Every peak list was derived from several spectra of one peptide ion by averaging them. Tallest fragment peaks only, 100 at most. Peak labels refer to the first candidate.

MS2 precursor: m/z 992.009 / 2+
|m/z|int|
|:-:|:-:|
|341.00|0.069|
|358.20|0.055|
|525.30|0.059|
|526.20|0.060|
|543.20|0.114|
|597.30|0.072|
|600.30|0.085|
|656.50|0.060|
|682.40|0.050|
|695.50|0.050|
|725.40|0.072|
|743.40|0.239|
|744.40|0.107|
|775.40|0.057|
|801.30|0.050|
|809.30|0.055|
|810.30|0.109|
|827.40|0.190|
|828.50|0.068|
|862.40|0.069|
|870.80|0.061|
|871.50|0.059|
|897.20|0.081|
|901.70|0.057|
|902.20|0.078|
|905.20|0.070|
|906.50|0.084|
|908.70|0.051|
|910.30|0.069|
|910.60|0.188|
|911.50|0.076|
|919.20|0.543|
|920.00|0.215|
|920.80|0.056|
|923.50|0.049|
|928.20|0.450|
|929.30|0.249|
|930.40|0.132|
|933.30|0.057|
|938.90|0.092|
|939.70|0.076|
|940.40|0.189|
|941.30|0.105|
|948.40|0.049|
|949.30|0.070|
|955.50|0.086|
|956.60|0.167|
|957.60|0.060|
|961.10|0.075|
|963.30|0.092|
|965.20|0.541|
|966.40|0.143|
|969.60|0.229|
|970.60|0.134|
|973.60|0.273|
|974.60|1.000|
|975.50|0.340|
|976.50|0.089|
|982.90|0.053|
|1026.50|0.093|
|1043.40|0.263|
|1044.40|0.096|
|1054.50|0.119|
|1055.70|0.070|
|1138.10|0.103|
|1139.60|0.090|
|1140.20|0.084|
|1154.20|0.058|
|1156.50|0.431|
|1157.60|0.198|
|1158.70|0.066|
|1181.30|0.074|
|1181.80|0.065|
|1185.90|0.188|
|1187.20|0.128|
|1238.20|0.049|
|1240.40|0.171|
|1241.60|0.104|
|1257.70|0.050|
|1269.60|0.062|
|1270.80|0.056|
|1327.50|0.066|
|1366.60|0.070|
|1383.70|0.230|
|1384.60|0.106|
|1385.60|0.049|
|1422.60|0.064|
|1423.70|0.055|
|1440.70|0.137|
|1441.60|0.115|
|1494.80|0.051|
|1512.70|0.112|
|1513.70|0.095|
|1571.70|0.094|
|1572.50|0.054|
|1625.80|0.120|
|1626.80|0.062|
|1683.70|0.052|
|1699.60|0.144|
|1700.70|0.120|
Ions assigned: 543.20 = y4, 743.40 = y6, 1043.40 = y8, 1156.50 = y9, 1269.60 = y10, 1383.70 = y11, 1512.70 = y12, 1625.80 = y13, 870.80 = y14(2+), 928.20 = y15(2+), 358.20 = b3, 600.30 = b5, 827.40 = b7, 940.40 = b8, 1054.50 = b9, 1240.40 = b10, 1327.50 = b11, 1440.70 = b12, 1571.70 = b13, 1699.60 = b14, 525.30 = y4-18, 526.20 = y4-17, 725.40 = y6-18, 1366.60 = y11-17, 1494.80 = y12-18, 341.00 = b3-17, 809.30 = b7-18, 810.30 = b7-17, 923.50 = b8-17, 1422.60 = b12-18, 919.20 = b15(2+) or y15-18(2+), 1026.50 = a9 or y8-17, 982.90 = parent-18(2+), 744.40 = y6 13C, 828.50 = b7 13C, 941.30 = b8 13C, 1044.40 = y8 13C, 1055.70 = b9 13C, 1157.60 = y9 13C, 1241.60 = b10 13C, 1384.60 = y11 13C, 1441.60 = b12 13C, 1513.70 = y12 13C, 1572.50 = b13 13C, 1626.80 = y13 13C, 1700.70 = b14 13C
Leading candidate: KNDIENILNWSIMQHK (confidence 99%)
Monoisotopic mass: 1982.0044 Da; Bond coverage: 14 of 15; Order not fixed by the main ion series: H15-K16

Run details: Sample origin: Rattus norvegicus. Fragmentation type: CID. Fragments were measured at unit resolution, so match them within 0.5 m/z.